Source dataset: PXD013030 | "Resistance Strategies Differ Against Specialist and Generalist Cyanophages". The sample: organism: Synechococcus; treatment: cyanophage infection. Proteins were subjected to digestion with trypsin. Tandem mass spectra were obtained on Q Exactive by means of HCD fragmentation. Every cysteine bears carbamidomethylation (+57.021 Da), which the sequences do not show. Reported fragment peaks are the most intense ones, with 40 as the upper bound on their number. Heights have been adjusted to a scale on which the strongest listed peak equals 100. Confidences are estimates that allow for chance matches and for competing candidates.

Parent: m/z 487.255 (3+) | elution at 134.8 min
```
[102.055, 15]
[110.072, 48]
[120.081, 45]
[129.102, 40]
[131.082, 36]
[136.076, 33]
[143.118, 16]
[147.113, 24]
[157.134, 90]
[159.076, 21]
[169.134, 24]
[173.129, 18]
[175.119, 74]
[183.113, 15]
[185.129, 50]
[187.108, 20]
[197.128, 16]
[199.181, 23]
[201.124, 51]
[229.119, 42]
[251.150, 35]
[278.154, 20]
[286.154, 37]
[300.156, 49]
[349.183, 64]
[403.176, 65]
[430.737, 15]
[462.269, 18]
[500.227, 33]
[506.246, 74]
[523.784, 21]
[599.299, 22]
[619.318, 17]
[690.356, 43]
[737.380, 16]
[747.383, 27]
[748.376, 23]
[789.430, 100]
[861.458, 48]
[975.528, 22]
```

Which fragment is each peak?
147.113 y1
278.154 y2
506.246 y4
748.376 y6
861.458 y7
403.176 b3
500.227 b4
599.299 b5
300.156 b5²⁺
129.102 y1-H2O
102.055 immonium E

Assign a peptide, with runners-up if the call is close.
KCNPVLLEPMMK - 99%

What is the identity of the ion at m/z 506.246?
The peak at m/z 506.246 belongs to y4, i.e. the last 4 residues (PMMK), charge 1+.

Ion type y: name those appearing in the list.
y1, y2, y4, y6 and y7.

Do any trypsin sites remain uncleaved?
Count: 1. Location: after K1.